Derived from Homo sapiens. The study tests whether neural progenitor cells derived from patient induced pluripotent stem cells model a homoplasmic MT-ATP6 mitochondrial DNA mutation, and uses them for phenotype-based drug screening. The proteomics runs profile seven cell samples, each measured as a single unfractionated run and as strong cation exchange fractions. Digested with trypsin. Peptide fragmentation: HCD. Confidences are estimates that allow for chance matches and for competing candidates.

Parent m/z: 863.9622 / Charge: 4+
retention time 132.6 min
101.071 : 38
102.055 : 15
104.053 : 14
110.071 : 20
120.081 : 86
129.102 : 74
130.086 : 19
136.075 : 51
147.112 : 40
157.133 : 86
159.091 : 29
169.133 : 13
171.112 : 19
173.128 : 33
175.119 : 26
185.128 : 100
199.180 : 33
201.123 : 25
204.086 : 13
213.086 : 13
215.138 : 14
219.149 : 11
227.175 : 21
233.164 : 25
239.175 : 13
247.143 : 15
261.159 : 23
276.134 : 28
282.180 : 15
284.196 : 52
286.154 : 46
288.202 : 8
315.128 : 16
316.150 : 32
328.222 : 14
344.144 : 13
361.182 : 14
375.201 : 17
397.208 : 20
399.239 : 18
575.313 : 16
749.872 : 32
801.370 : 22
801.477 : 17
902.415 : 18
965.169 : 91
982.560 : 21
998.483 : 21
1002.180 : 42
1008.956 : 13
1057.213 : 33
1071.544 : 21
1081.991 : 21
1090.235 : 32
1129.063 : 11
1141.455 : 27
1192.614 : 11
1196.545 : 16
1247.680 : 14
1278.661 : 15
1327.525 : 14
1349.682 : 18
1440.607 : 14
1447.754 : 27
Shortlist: {"ALVFQPVAELKDQTDFEHRIPKEQWWLK via the M+1 peak": "long shot, 25%", "ALVFQPVAELKDQ(+0.98)TDFEHRIPKEQWWLK": "long shot, 15%", "ALVFQPVAELKDQTDFEHRIPKEQ(+0.98)WWLK": "long shot, 15%"}
What each peak is under the best match:
101.071 : 38 immonium Q
102.055 : 15 immonium E
104.053 : 14 none
110.071 : 20 immonium H
120.081 : 86 immonium F
129.102 : 74 y(1)-18
130.086 : 19 y(1)-17
136.075 : 51 none
147.112 : 40 y(1)
157.133 : 86 a(2)
159.091 : 29 immonium W
169.133 : 13 none
171.112 : 19 none
173.128 : 33 none
175.119 : 26 none
185.128 : 100 b(2)
199.180 : 33 none
201.123 : 25 none
204.086 : 13 none
213.086 : 13 none
215.138 : 14 none
219.149 : 11 none
227.175 : 21 none
233.164 : 25 none
239.175 : 13 none
247.143 : 15 none
261.159 : 23 none
276.134 : 28 none
282.180 : 15 none
284.196 : 52 b(3)
286.154 : 46 none
288.202 : 8 none
315.128 : 16 none
316.150 : 32 none
328.222 : 14 none
344.144 : 13 none
361.182 : 14 none
375.201 : 17 VFQ internal
397.208 : 20 PVAE internal
399.239 : 18 none
575.313 : 16 none
749.872 : 32 none
801.370 : 22 none
801.477 : 17 none
902.415 : 18 none
965.169 : 91 y(23)^3
982.560 : 21 none
998.483 : 21 none
1002.180 : 42 none
1008.956 : 13 none
1057.213 : 33 none
1071.544 : 21 none
1081.991 : 21 none
1090.235 : 32 none
1129.063 : 11 none
1141.455 : 27 none
1192.614 : 11 y(18)^2
1196.545 : 16 none
1247.680 : 14 none
1278.661 : 15 none
1327.525 : 14 none
1349.682 : 18 none
1440.607 : 14 none
1447.754 : 27 none